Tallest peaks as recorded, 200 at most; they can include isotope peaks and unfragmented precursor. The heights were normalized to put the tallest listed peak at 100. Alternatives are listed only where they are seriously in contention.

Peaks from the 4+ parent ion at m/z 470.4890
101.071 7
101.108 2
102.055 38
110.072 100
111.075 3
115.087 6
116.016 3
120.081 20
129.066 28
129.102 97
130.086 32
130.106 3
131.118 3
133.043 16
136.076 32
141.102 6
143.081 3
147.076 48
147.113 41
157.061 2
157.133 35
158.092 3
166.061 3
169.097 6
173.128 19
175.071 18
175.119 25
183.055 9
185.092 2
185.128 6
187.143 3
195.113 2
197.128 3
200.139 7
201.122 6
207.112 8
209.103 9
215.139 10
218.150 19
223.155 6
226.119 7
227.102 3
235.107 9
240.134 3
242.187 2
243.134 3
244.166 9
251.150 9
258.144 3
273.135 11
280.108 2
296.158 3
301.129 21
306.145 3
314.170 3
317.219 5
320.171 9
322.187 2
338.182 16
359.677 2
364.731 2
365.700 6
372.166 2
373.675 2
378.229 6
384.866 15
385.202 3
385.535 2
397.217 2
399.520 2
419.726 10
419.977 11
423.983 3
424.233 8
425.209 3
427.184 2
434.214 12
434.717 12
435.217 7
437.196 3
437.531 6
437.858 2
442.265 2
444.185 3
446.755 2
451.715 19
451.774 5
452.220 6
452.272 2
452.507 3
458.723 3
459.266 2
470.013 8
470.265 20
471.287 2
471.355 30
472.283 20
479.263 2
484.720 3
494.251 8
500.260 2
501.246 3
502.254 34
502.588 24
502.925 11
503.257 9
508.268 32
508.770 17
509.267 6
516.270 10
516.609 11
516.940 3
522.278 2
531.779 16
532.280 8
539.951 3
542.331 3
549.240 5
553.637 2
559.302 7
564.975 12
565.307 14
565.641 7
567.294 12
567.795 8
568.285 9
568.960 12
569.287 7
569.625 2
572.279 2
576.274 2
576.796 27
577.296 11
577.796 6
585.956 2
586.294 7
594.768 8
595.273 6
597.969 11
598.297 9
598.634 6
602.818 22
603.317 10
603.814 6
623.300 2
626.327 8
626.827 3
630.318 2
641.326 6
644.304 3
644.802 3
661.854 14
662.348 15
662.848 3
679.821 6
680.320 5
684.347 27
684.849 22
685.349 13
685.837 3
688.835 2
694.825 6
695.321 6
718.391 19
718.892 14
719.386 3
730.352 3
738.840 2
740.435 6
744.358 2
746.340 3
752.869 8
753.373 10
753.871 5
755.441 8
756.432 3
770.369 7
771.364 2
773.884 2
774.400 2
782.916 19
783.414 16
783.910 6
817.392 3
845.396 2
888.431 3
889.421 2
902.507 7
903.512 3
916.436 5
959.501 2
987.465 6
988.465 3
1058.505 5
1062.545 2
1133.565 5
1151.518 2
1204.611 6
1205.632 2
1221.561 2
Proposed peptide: SSSLHYAAC(cam)FGRPQVAK
ID confidence: very strong
Mods: carbamidomethylation on C9; Calculated monoisotopic mass: 1877.9207 Da; Bonds covered: 13 of 16
Ions assigned:
- imm H, 110.07
- y1-18, 129.10
- a2, 147.08
- y1, 147.11
- y13(3+), 502.25
- y1-17, 130.09
- imm Y, 136.08
- y12(2+), 684.35
- y13(3+) iso1, 502.59
- y11(2+), 602.82
- y12(2+) iso1, 684.85
- imm F, 120.08
- y2, 218.15
- b2, 175.07
- y9(2+), 531.78
- imm C(cam), 133.04
- int(SLH), 338.18
- y12(2+) iso2, 685.35
- y15(3+), 568.96
- y10(2+), 567.29
- y13(3+) iso2, 502.93
- y16(3+), 597.97
- y13(2+) iso1, 753.37
- y11(2+) iso1, 603.32
- y13(3+) iso3, 503.26
- int(SLH-18), 320.17
- y13(2+), 752.87
- y10(2+) iso1, 567.80
- y9(2+) iso1, 532.28
- imm Q, 101.07
- y2-18, 200.14
- y7(2+), 378.23
- y11(2+) iso2, 603.81
- y2-17, 201.12
- y13(2+) iso2, 753.87
- y3, 317.22
- y5, 542.33
- b8, 817.39
- y1-18 iso1, 130.11
- int(YAA), 306.15
- int(SLHY), 501.25
- y14(3+), 539.95
- b7, 746.34
- imm H iso1, 111.08
- int(HYA), 372.17
- imm K, 101.11
- y9, 1062.55
- b2-18, 157.06
- y13-17(2+), 744.36
- b7(2+), 373.68

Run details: Organism(s): Homo sapiens. Experimental condition: strain: primary erythroid progenitor (CFU-E) cells; material: whole cell lysate; clinical group: healthy donor; treatment: unstimulated, growth factor deprived; method: label-free LC-MS/MS, Q Exactive. The digesting enzyme was trypsin. Which fragmentation method? HCD.